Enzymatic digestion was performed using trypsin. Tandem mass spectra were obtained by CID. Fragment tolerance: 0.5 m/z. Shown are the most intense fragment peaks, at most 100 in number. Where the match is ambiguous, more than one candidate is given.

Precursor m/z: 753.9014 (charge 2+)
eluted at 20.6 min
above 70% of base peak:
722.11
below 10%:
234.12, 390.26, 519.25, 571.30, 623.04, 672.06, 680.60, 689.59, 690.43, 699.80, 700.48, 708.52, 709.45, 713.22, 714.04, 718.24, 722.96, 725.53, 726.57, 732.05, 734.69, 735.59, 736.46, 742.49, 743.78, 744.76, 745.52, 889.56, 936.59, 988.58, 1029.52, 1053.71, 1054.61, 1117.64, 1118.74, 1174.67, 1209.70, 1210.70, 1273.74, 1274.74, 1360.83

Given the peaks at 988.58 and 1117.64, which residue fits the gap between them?
Gap 129.06: glutamate (E), residue mass 129.04.

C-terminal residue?
The residue is lysine (K).

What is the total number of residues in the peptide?
14 residues long.

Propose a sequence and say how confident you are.
1. TRSLLGNM[Oxidation]VEGVSK	secure, 99%

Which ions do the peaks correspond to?
390.26: y4, 519.25: y5, 571.30: b5, 725.53: b7-NH3, 726.57: b7-NH3 isotope, 742.49: b7, 988.58: b9, 1117.64: b10, 1118.74: b10 isotope, 1174.67: b11, 1273.74: b12, 1274.74: b12 isotope

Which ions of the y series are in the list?
y4 and y5.

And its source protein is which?
Large ribosomal subunit protein uL6 (rplF, P46898), residues 69 to 82.